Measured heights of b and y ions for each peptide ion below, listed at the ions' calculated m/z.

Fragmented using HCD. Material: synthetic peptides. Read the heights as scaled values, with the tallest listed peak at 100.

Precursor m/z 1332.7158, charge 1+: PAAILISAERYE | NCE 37
-----
240.134 (I=100) = b3
353.218 (I=89) = b4
466.302 (I=51) = b5
169.097 (I=28) = b2
467.225 (I=21) = y3
1022.599 (I=10) = b10
579.386 (I=7) = b6
667.305 (I=5) = y5
311.124 (I=4) = y2
596.267 (I=4) = y4
754.337 (I=4) = y6
666.419 (I=3) = b7
1185.663 (I=3) = b11
867.421 (I=2) = y7
980.505 (I=2) = y8
1164.626 (I=2) = y10
866.498 (I=1) = b9
1093.589 (I=1) = y9
-----

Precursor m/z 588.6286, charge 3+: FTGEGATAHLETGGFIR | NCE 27
-----
758.381 (I=100) = y15²⁺
808.905 (I=30) = y16²⁺
665.349 (I=27) = y13²⁺
249.123 (I=20) = b2
729.870 (I=8) = y14²⁺
779.405 (I=8) = y7
892.489 (I=8) = y8
515.277 (I=7) = y9²⁺
601.320 (I=6) = y11²⁺
650.362 (I=6) = y6
1029.548 (I=6) = y9
636.838 (I=4) = y12²⁺
175.119 (I=3) = y1
549.314 (I=3) = y5
550.796 (I=3) = y10²⁺
435.187 (I=2) = b4
872.390 (I=2) = b9
1100.585 (I=2) = y10
436.698 (I=1) = b9²⁺
1201.632 (I=1) = y11
-----

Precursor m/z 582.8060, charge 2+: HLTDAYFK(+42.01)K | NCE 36
-----
251.150 (I=100) = b2
317.218 (I=91) = y2
464.287 (I=38) = y3
914.462 (I=37) = y7
701.325 (I=28) = b6
147.113 (I=20) = y1
538.262 (I=20) = b5
698.387 (I=18) = y5
1027.546 (I=16) = y8
848.394 (I=15) = b7
467.225 (I=13) = b4
627.350 (I=13) = y4
813.414 (I=7) = y6
352.198 (I=6) = b3
1018.499 (I=4) = b8
-----

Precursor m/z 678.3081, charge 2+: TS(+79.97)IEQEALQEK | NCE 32
-----
974.479 (I=100) = y8
717.378 (I=60) = y6
588.335 (I=54) = y5
845.436 (I=54) = y7
517.298 (I=33) = y4
147.113 (I=27) = y1
404.214 (I=25) = y3
276.155 (I=22) = y2
269.053 (I=8) = b2
1087.563 (I=5) = y9
-----

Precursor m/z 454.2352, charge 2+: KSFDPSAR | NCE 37
-----
430.241 (I=100) = y4
779.368 (I=20) = y7
175.119 (I=11) = y1
692.336 (I=5) = y6
545.268 (I=3) = y5
216.134 (I=2) = b2
478.230 (I=2) = b4
-----

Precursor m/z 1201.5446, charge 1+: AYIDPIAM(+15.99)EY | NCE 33
-----
739.333 (I=100) = y6
235.108 (I=49) = b2
560.271 (I=46) = b5
463.219 (I=44) = b4
458.159 (I=38) = y3
744.393 (I=32) = b7
529.196 (I=24) = y4
673.356 (I=23) = b6
891.428 (I=15) = b8
311.124 (I=12) = y2
348.192 (I=11) = b3
854.360 (I=6) = y7
1020.471 (I=4) = b9
-----

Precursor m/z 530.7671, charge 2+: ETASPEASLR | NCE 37
-----
672.367 (I=100) = y6
830.437 (I=33) = y8
446.272 (I=31) = y4
759.400 (I=30) = y7
336.687 (I=27) = y6²⁺
575.315 (I=22) = y5
175.119 (I=12) = y1
231.098 (I=7) = b2
375.235 (I=7) = y3
288.203 (I=2) = y2
302.135 (I=2) = b3
380.203 (I=2) = y7²⁺
931.484 (I=2) = y9
-----

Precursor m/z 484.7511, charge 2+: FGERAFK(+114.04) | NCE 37
-----
764.405 (I=100) = y5
708.346 (I=40) = b6
821.426 (I=37) = y6
490.241 (I=21) = b4
561.278 (I=21) = b5
261.156 (I=16) = y1
205.097 (I=11) = b2
635.362 (I=5) = y4
382.706 (I=4) = y5²⁺
408.224 (I=4) = y2
-----

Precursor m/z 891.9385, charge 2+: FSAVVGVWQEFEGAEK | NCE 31
-----
1279.595 (I=100) = y11
1123.505 (I=80) = y9
306.145 (I=62) = b3
1378.664 (I=56) = y12
405.213 (I=54) = b4
404.214 (I=49) = y4
680.325 (I=44) = y6
1379.663 (I=38) = b12
809.368 (I=34) = y7
533.257 (I=30) = y5
937.426 (I=30) = y8
235.108 (I=21) = b2
1222.574 (I=20) = y10
561.303 (I=15) = b6
147.113 (I=13) = y1
276.155 (I=8) = y2
504.282 (I=7) = b5
1477.732 (I=7) = y13
347.193 (I=6) = y3
562.256 (I=6) = y9²⁺
660.372 (I=6) = b7
1103.552 (I=3) = b10
1548.769 (I=3) = y14
-----

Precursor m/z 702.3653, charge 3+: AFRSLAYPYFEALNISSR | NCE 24
-----
809.430 (I=100) = b7
576.310 (I=69) = y5
760.431 (I=59) = y7
689.394 (I=55) = y6
453.745 (I=49) = b8²⁺
889.474 (I=47) = y8
648.833 (I=45) = y11²⁺
1036.542 (I=40) = y9
1069.547 (I=39) = b9
673.332 (I=35) = b11²⁺
349.183 (I=33) = y3
708.851 (I=29) = b12²⁺
608.811 (I=25) = b10²⁺
462.267 (I=21) = y4
646.367 (I=20) = b6
535.277 (I=19) = b9²⁺
262.151 (I=16) = y2
518.775 (I=15) = y9²⁺
1199.605 (I=8) = y10
1216.615 (I=8) = b10
405.219 (I=7) = b7²⁺
765.393 (I=7) = b13²⁺
878.956 (I=7) = b15²⁺
730.364 (I=6) = y12²⁺
765.883 (I=6) = y13²⁺
1296.658 (I=6) = y11
175.119 (I=4) = y1
822.414 (I=4) = b14²⁺
1416.695 (I=4) = b12
345.201 (I=3) = y6²⁺
445.241 (I=3) = y8²⁺
575.330 (I=3) = b5
1345.658 (I=3) = b11
380.719 (I=2) = y7²⁺
600.306 (I=2) = y10²⁺
906.483 (I=2) = b8
922.473 (I=2) = b16²⁺
375.214 (I=1) = b3
865.941 (I=1) = y15²⁺
-----